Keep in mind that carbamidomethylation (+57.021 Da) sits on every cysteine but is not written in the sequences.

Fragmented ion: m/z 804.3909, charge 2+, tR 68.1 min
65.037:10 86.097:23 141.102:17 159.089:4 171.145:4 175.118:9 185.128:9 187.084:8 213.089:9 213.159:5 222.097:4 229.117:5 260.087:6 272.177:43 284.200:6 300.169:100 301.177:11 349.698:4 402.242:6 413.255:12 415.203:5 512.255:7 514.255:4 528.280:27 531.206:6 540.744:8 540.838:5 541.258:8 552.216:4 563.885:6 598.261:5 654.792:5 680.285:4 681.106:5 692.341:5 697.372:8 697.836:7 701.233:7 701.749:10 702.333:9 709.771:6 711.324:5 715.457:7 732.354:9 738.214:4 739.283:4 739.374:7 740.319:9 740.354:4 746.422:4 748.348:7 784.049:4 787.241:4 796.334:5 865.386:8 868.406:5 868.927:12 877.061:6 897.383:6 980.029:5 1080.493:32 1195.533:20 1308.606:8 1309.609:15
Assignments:
175.12  y1
402.24  y4
739.37  y7
868.41  y8
1080.49  y10
540.74  y10^2
1195.53  y11
598.26  y11^2
1308.61  y12
300.17  b2
413.26  b3
528.28  b4
740.35  b6
272.18  a2
229.12  ID internal
86.10  immonium L/I
Candidates, best first: {"LWIDPDESSYGAVR": 0.99}
Molecular formula: C72H106N18O24
Precursor mass error: +2.8 ppm
Explained intensity: 50%
Bonds covered: 7 of 13
Protein's organism: Haloferax mediterranei

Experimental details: The sample derives from Haloferax mediterranei ATCC 33500. The sample: strain: R-4 (ATCC 33500); material: membrane fraction (detergent micelles); genotype: wild type; treatment: anaerobic with 50 mM nitrate (denitrifying); time: 6 days anaerobic incubation; medium: 20% salt water with 0.5% yeast extract; extract: Triton X-100 solubilised membrane proteins; method: reversed-phase peptide LC, positive ESI QTOF, Auto MS/MS. Proteins were subjected to digestion with trypsin. Fragment ions were generated by CID.